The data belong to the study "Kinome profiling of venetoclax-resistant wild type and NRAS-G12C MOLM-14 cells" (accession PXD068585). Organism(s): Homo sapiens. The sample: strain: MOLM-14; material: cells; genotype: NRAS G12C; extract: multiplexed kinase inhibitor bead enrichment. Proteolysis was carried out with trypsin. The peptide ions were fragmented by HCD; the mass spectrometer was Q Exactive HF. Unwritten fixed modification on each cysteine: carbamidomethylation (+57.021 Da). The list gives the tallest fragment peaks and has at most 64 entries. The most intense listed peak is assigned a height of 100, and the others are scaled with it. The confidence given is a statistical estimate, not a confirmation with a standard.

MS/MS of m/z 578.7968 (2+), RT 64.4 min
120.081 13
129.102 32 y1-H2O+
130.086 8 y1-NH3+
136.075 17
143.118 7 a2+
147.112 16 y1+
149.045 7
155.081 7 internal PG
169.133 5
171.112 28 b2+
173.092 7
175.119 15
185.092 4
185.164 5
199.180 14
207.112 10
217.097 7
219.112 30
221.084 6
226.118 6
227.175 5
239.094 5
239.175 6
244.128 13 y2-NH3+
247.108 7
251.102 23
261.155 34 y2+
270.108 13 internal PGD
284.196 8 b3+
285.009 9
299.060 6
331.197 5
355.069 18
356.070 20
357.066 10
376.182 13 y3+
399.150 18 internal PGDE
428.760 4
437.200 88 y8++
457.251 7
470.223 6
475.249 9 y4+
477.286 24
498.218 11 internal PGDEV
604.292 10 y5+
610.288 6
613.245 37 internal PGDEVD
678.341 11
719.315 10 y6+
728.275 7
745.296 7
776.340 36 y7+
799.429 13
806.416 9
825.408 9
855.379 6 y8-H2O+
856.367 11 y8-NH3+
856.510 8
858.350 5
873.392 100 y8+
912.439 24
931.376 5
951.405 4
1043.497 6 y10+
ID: LGLPGDEVDNK
ID confidence: firm, 99%
Not ruled out: none found
Mods: none
Precursor mass error: +1.6 ppm
Share of listed intensity explained: 56%
Bonds covered: 10 of 10
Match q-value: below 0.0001
Protein match: DNA-dependent protein kinase catalytic subunit (PRKDC, P78527)
Position in protein: 2705-2715
Taxon: Homo sapiens
Neutral mass: 1155.579 Da
Stretches of unproven order: none